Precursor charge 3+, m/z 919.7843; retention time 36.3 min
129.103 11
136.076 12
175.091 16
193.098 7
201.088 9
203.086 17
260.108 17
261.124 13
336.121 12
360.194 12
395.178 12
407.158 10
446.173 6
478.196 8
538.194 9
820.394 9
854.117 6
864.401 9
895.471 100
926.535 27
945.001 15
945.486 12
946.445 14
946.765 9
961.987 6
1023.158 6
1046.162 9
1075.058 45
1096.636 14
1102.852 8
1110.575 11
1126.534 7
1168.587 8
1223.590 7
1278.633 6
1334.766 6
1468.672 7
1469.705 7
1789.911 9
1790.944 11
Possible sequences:
* MAGYDAPYVPGWDTHGLPIEQQAIK, probability 0.90
Theoretical neutral mass: 2756.3268 Da; Mass error: +1.5 ppm; Share of listed intensity explained: 66%; Cleavages seen: 9 of 24; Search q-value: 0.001; Observed mass: 2756.331 Da; Termini: one end was not made by the enzyme; Order taken from the database: M1-A2, Y4-D5, P7-Y8, P10-D13, T14-H15, G16-L17, P18-K25
What each peak is: [(926.54, "y8"), (1096.64, "y10 +GL"), (1334.77, "y12 +TH"), (1789.91, "y16"), (895.47, "y16^2+"), (945.00, "y17^2+ +V"), (1075.06, "y19^2+ +PY"), (1110.58, "y20^2+ +A"), (203.09, "b2 +MA"), (260.11, "b3 +G"), (538.19, "b5 +YD"), (129.10, "y1-18"), (175.09, "a2"), (261.12, "internal PY"), (336.12, "internal GYD"), (360.19, "internal PYV"), (407.16, "internal AGYD"), (136.08, "Y immonium")]

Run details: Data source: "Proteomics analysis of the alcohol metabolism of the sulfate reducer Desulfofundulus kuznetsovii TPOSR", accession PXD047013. Species of origin: Desulfofundulus sp. TPOSR. Sample details: strain: TPOSR (DSM 110707); genome: GCF_011393055.1; material: cells; treatment: lactate (20 mM) as electron donor; time: mid-exponential phase. Digestion was done with trypsin. Instrument used: Orbitrap Exploris 480. Fragmentation used: HCD.